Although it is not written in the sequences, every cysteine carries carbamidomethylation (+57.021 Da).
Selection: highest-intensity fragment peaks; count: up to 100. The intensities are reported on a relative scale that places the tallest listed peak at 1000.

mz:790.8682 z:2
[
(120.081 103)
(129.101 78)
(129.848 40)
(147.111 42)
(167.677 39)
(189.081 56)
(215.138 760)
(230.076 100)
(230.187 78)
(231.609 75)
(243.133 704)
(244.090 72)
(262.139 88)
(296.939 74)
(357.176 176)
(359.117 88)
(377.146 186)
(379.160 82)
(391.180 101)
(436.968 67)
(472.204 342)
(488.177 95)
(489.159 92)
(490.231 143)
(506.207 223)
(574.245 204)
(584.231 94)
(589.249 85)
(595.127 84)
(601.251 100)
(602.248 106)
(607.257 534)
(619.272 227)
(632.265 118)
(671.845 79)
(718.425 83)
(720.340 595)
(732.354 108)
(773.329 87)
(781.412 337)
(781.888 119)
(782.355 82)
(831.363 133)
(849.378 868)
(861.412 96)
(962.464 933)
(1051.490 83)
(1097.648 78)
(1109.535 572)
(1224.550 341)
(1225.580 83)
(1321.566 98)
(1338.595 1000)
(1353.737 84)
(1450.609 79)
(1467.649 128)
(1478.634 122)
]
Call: LENDFLEITDEDK (near certain)
Theoretical neutral mass: 1579.7253 Da
Explained intensity: 80%
Bond coverage: 12 of 12
Neutral mass: 1579.722 Da
Stretches of unproven order: none
Matched peaks:
imm(F) 120.081
y1-18 129.101
y1 147.111
a2 215.138
int ND 230.076
b2 243.133
int EN 244.090
y2 262.139
b3 357.176
int END 359.117
int NDF 377.146
y3 391.180
b4 472.204
int NDFL 490.231
y4 506.207
y5-18 589.249
b5-18 601.251
b5-17 602.248
y5 607.257
b5 619.272
y6 720.340
b6 732.354
prec-17^2+ 782.355
y7-18 831.363
y7 849.378
b7 861.412
y8 962.464
y9 1109.535
y10 1224.550
y11-17 1321.566
y11 1338.595
y12-17 1450.609
y12 1467.649

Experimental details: Recorded for this sample: run type: standard. The method of fragmentation was HCD. These are synthetic peptides, not a digest.